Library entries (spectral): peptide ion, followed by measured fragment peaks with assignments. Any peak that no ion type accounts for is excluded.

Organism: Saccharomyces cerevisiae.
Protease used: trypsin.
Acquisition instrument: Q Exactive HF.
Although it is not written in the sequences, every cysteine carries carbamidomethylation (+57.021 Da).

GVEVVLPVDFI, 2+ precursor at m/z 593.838
84.045 : 2 [immonium E-H2O];
86.097 : 36 [immonium L/I];
102.055 : 12 [immonium E];
120.081 : 100 [immonium F];
129.102 : 61 [a2];
132.102 : 15 [y1];
157.097 : 58 [b2];
169.133 : 48 [int(PV-CO)];
183.149 : 9 [int(LP-CO)];
197.128 : 26 [int(PV)];
201.123 : 10 [int(VE-CO)];
211.144 : 18 [int(LP)];
215.102 : 2 [int(VD)];
229.118 : 18 [int(VE)];
235.108 : 34 [int(DF-CO)];
263.102 : 16 [int(DF)];
279.170 : 17 [y2];
286.140 : 57 [b3];
310.176 : 8 [int(VEV-H2O)];
312.155 : 83 [int(PVD)];
328.186 : 14 [int(VEV)];
357.213 : 11 [a4];
362.171 : 2 [int(VDF)];
367.196 : 4 [b4-H2O];
376.185 : 1 [y3-H2O];
385.208 : 39 [b4];
425.240 : 13 [int(LPVD)];
456.282 : 7 [a5];
459.223 : 17 [int(PVDF)];
484.277 : 7 [b5];
572.307 : 6 [y5-H2O];
590.318 : 11 [y5];
597.358 : 3 [b6];
703.400 : 2 [y6]
Posterior probability: 99%